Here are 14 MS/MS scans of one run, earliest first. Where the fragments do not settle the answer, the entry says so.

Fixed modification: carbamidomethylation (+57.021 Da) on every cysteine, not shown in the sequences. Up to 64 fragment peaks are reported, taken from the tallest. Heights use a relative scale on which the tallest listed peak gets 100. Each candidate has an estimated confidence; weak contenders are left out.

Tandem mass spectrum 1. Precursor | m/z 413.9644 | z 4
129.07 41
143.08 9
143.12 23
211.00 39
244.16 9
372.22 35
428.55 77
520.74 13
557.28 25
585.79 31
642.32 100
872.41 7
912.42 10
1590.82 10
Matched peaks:
642.32 → y11^2
428.55 → y11^3
Top candidate: QQLQMEVKM(+15.99)LSSSK
Estimated probability: 35%
Lower-ranked matches: QQLQM(+15.99)EVKMLSSSK [15%]
The site of the modification is ambiguous.

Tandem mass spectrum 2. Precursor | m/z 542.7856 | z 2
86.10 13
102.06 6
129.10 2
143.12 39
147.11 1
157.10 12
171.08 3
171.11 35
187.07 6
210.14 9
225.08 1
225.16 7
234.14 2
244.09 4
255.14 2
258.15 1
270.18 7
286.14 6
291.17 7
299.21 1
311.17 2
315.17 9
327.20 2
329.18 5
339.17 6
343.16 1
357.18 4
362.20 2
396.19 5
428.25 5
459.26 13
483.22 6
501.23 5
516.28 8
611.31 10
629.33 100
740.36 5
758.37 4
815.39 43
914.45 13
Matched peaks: no assignments
Top candidate: not identified

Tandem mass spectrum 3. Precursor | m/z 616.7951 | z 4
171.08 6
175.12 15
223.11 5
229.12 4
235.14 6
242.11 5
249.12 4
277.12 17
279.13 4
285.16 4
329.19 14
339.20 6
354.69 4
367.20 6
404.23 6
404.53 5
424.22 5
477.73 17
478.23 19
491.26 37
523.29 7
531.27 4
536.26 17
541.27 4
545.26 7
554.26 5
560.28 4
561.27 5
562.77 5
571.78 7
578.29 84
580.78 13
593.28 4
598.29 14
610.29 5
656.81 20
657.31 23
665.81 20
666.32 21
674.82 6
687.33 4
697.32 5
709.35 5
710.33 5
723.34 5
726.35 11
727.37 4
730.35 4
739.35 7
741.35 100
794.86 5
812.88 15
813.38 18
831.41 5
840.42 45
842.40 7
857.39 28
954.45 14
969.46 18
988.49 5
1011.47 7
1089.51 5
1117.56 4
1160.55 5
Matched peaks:
175.12 → y1
404.23 → y3
491.26 → y4
578.29 → y5
741.35 → y6
840.42 → y7
969.46 → y8
1089.51 → b10
545.26 → b10^2
1160.55 → b11
580.78 → b11^2
674.82 → b13^2
812.88 → b15^2
560.28 → y5-18
561.27 → y5-17
723.34 → y6-18
730.35 → y13-17^2
813.38 → b7-17
536.26 → b10-18^2
571.78 → b11-18^2
665.81 → b13-18^2
666.32 → b13-17^2
739.35 → b14-18^2
229.12 → EV internal
249.12 → TF internal
277.12 → FE internal
Top candidate: RKEEEGTTGTASTFEVYSSTQR
Estimated probability: 90%
Elemental formula: C102H162N30O41

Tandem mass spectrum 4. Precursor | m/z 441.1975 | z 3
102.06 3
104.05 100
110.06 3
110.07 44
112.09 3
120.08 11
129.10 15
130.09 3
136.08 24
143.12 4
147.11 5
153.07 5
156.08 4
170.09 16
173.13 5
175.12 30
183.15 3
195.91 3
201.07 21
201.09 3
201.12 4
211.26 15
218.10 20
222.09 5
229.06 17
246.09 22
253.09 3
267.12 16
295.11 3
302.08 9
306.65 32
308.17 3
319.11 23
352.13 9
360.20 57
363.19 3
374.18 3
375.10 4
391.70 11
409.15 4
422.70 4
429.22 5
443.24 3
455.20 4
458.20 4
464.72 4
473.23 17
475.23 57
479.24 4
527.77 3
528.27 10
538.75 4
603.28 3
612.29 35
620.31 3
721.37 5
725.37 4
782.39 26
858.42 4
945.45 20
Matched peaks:
175.12 → y1
360.20 → y3
475.23 → y4
612.29 → y5
306.65 → y5^2
725.37 → y6
363.19 → y6^2
782.39 → y7
391.70 → y7^2
945.45 → y8
473.23 → y8^2
538.75 → y9^2
246.09 → b2
458.20 → y4-17
464.72 → y8-17^2
229.06 → b2-17
218.10 → a2
253.09 → HD internal
267.12 → MY-28 internal
295.11 → MY internal
352.13 → MYG internal
409.15 → NMY internal
104.05 → imm M
110.07 → imm H
112.09 → imm R-17
136.08 → imm Y
Top candidate: MNMYGLHDGQR
Estimated probability: 99%
Elemental formula: C54H84N18O17S2

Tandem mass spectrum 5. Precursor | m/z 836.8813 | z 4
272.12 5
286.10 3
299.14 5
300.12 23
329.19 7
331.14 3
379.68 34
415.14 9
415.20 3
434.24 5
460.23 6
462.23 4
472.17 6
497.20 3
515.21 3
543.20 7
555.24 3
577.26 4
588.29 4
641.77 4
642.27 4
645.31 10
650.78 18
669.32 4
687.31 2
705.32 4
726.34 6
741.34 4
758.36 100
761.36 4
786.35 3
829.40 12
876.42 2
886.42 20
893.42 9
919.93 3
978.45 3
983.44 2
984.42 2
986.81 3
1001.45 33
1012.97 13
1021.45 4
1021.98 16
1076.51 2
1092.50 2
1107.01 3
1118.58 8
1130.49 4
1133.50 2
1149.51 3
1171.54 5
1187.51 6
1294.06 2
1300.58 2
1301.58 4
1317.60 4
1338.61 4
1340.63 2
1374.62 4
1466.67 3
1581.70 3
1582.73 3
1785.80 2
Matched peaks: no assignments
Top candidate: no reliable match

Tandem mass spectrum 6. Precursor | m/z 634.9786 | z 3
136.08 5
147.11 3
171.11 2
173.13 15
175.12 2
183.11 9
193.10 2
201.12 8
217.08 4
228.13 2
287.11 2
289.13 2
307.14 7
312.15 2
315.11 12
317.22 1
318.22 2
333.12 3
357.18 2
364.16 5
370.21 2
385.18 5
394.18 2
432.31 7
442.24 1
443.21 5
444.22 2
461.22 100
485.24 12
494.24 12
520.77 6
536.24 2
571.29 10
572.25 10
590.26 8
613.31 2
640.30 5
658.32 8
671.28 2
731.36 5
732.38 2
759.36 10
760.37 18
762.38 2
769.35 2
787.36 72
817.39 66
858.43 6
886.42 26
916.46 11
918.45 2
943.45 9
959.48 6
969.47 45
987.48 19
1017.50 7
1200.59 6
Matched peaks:
147.11 → y1
307.14 → y2
364.16 → y3
461.22 → y4
590.26 → y5
760.37 → y7
817.39 → y8
916.46 → y9
1017.50 → y10
442.24 → b4
571.29 → b5
658.32 → b6
787.36 → b7
394.18 → b7^2
886.42 → b8
987.48 → b9
494.24 → b9^2
1200.59 → b12
289.13 → y2-18
443.21 → y4-18
572.25 → y5-18
640.30 → b6-18
769.35 → b7-18
385.18 → b7-18^2
969.47 → b9-18
485.24 → b9-18^2
759.36 → a7
858.43 → a8
959.48 → a9
171.11 → GL internal
173.13 → VT-28 internal
183.11 → VT-18 internal
201.12 → VT internal
217.08 → ES internal
228.13 → GGL internal
315.11 → PGC internal
357.18 → GGLE internal
Top candidate: VRGEESEVTVGGLEPGCK
Estimated probability: 99%
Elemental formula: C78H131N23O30S

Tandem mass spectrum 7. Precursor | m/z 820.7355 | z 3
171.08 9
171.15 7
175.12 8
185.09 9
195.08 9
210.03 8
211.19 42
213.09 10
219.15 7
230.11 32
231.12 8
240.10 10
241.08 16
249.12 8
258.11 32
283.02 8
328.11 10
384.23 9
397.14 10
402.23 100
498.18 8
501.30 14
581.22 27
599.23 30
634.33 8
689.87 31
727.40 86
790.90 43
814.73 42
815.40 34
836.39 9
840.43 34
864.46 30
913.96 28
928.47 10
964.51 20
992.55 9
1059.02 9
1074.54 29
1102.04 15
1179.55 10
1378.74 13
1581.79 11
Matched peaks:
402.23 → y4
501.30 → y5
727.40 → y7
864.46 → y8
992.55 → y9
1378.74 → y13
689.87 → y13^2
790.90 → y15^2
840.43 → y16^2
913.96 → y17^2
964.51 → y18^2
1102.04 → y21^2
258.11 → b2
384.23 → y4-18
240.10 → b2-18
241.08 → b2-17
328.11 → b3-17
230.11 → a2
814.73 → prec-18^3
185.09 → PS internal
249.12 → TF internal
Top candidate: QESSTTFVSDGSLEKHPEVPSAK
Estimated probability: 99%
Elemental formula: C105H166N28O40

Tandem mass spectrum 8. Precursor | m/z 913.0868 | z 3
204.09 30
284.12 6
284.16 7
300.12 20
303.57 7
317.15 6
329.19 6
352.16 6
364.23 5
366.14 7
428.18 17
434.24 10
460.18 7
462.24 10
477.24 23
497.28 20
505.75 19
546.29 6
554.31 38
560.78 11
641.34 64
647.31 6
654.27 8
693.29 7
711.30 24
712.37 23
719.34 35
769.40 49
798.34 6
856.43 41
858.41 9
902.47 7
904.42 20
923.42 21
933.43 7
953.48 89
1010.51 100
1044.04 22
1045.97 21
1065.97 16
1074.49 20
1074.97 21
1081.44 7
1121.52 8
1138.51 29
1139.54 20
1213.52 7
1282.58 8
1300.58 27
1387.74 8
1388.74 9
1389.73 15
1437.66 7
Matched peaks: no assignments
Top candidate: unknown

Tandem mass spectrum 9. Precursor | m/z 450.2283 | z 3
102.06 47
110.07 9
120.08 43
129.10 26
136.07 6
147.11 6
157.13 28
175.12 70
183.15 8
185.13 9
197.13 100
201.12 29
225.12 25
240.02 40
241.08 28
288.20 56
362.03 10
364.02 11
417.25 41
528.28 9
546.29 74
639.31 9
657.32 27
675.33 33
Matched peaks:
175.12 → y1
288.20 → y2
417.25 → y3
546.29 → y4
201.12 → b2
528.28 → y4-18
102.06 → imm E
136.07 → imm Y
Top candidate: LSEYPNVEELR
Estimated probability: 90%
Elemental formula: C59H93N15O21

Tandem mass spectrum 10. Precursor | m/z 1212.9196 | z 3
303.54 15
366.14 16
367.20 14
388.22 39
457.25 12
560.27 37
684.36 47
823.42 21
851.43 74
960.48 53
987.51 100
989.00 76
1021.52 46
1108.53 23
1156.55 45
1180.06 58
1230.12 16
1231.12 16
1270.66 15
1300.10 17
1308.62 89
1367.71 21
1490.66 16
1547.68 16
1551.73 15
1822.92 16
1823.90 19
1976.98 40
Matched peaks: no assignments
Top candidate: no reliable match

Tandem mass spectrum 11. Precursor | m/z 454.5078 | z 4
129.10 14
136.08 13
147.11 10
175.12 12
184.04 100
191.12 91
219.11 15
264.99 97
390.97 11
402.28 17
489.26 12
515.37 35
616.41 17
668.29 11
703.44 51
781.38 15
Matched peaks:
147.11 → y1
402.28 → y3
515.37 → y4
616.41 → y5
703.44 → y6
219.11 → b2
129.10 → y1-18
191.12 → a2
Top candidate: AFLSSHLQDLSTIVRK
Estimated probability: 90%
Elemental formula: C81H135N23O24

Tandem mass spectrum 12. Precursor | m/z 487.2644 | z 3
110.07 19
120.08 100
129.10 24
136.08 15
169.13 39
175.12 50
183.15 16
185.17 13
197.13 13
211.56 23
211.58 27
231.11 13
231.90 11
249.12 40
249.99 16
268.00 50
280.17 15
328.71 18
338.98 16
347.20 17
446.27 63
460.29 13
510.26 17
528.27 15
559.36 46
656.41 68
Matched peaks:
175.12 → y1
347.20 → y3
446.27 → y4
559.36 → y5
656.41 → y6
328.71 → y6^2
249.12 → a2
169.13 → PV-28 internal
197.13 → PV internal
120.08 → imm F
Top candidate: EFPVTETPLVTAR
Estimated probability: 90%
Elemental formula: C66H106N16O21

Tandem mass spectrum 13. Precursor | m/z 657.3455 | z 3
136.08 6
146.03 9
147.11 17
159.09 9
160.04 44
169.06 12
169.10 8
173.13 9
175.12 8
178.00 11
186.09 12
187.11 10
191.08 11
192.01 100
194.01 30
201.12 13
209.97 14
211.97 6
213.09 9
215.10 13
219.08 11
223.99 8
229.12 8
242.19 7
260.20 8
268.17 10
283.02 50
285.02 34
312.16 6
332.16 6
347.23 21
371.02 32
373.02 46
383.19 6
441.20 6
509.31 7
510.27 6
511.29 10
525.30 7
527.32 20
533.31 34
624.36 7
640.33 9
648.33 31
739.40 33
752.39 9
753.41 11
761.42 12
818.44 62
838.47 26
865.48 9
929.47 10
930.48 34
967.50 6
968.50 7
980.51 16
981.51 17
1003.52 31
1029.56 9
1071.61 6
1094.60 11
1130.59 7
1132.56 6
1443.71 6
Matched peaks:
147.11 → y1
260.20 → y2
347.23 → y3
533.31 → y4
648.33 → y5
761.42 → y6
818.44 → y7
1003.52 → y9
1132.56 → y10
1443.71 → y13
215.10 → b2
527.32 → b5
739.40 → b7
838.47 → b8
967.50 → b9
242.19 → y2-18
929.47 → y8-17
509.31 → b5-18
187.11 → a2
312.16 → PDV internal
383.19 → APDV internal
441.20 → PDVE internal
159.09 → imm W
968.50 → b9 isotope
Top candidate: VDIKAPDVEGQGLDWSLK
Estimated probability: 99%
Elemental formula: C88H140N22O29
Further peaks fit a co-eluting peptide: M(+15.99)ALDIEIATYR (2+, m/z 656.33): y1 175.12, b2 219.08, b3 332.16, y4 510.27, y7 865.48, y8 980.51

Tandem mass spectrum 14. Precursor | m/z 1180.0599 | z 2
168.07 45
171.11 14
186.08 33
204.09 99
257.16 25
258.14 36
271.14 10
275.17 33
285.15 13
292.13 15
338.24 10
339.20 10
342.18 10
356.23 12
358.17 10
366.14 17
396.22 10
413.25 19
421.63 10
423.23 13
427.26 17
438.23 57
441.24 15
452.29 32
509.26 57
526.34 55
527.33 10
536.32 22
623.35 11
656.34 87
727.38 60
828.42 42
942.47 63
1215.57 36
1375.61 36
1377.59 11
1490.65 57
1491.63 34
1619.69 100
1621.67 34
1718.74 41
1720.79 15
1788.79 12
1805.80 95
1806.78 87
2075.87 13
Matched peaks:
275.17 → y2
438.23 → y3
509.26 → y4
656.34 → y5
727.38 → y6
828.42 → y7
942.47 → y8
1215.57 → y10
1375.61 → y11
1490.65 → y12
1619.69 → y13
1718.74 → y14
1805.80 → y15
171.11 → b2
257.16 → y2-18
258.14 → y2-17
1788.79 → y15-17
536.32 → b7-18
623.35 → b8-18
285.15 → LGGG internal
292.13 → YQ internal
Top candidate: GLLGGGVSVEDCCLNTAFAYQK
Estimated probability: 99%
Elemental formula: C101H159N27O34S2

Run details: Taxonomy: Homo sapiens. Human aortic valve leaflets from heart transplant donors (controls) and from patients with calcific aortic valve disease, the latter split into noncalcified and calcified regions, were profiled by extracellular matrix proteomics to study hyalectan remodelling. This dataset holds the guanidine hydrochloride (core matrisome) extracts. Sample conditions: material: aortic valve leaflet; extract: 4 M guanidine hydrochloride extract (core matrisome), deglycosylated. The protease used was trypsin. Mass spectrometer: Q Exactive HF. Fragmentation method: HCD.